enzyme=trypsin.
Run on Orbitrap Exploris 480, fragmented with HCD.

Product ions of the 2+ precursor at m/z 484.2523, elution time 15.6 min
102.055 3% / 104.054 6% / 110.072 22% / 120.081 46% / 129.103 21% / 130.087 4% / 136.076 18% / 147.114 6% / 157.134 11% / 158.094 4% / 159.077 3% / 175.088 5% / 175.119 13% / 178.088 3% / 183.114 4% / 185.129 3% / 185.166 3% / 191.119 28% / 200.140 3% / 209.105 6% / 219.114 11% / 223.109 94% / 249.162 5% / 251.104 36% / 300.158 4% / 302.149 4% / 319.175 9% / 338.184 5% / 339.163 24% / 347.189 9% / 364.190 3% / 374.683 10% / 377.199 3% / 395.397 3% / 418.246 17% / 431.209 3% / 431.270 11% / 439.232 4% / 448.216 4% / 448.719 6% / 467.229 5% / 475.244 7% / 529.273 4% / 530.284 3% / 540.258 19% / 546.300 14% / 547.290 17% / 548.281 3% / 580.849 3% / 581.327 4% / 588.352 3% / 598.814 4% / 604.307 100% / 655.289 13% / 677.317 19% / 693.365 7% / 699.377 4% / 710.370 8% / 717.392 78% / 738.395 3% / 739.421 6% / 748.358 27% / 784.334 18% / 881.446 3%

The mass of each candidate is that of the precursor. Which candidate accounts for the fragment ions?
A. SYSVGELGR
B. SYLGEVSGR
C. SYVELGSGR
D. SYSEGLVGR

Final answer: B, SYLGEVSGR.

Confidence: fairly confident, 90%
Identified fragments: 102.055 is immonium E | 136.076 is immonium Y | 158.094 is y_1-NH3+ | 175.119 is y_1+ | 223.109 is a_2+ | 251.104 is b_2+ | 300.158 is int(LGE) | 302.149 is y_3-NH3+ | 319.175 is y_3+ | 364.190 is b_3+ | 418.246 is y_4+ | 475.244 is precursor-H2O++ | 529.273 is y_5-H2O+ | 547.290 is y_5+ | 604.307 is y_6+ | 699.377 is y_7-H2O+ | 717.392 is y_7+